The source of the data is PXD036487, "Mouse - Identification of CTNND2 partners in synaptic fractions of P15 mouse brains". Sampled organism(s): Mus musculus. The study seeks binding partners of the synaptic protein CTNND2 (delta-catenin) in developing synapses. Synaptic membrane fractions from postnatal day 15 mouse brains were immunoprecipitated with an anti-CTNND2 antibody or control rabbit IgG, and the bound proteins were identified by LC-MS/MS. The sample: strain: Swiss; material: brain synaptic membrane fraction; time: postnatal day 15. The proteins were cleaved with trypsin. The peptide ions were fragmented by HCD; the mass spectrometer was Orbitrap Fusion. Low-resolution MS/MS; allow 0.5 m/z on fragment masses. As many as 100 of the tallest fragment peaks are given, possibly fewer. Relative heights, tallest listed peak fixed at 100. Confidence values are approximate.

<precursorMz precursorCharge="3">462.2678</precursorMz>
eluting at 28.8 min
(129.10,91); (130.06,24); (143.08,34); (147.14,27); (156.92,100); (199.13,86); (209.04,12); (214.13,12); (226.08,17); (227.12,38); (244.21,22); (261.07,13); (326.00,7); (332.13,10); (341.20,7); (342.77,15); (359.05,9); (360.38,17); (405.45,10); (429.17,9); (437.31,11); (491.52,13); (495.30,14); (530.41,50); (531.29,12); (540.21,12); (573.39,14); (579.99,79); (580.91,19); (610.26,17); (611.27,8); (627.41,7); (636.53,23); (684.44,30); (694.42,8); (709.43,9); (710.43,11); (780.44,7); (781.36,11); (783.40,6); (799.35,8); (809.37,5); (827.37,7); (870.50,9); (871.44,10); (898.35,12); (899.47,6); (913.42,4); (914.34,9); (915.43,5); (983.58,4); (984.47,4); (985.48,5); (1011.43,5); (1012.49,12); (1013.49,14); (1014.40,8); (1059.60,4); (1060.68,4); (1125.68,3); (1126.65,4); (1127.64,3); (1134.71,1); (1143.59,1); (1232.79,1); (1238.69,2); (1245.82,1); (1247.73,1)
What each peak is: 129.10 y1-18; 147.14 y1; 199.13 a2; 209.04 b2-18; 227.12 b2; 261.07 y2; 332.13 y3; 359.05 y7(2+); 437.31 y8(2+); 530.41 y10(2+); 579.99 y11(2+); 627.41 y12-18(2+); 636.53 y12(2+); 781.36 b7; 1059.60 y10; 1238.69 b12
Proposed peptides: {"LLVADRINGTANK": "99%"}
PTMs: none; Calculated monoisotopic mass: 1383.7834 Da; Precursor mass error: -1.3 ppm; Protein match: CUGBP, Elav-like family member 2 (Celf2, A0AAA9WVX7); Protein positions: 19-31; Organism: Mus musculus; Observed mass: 1383.782 Da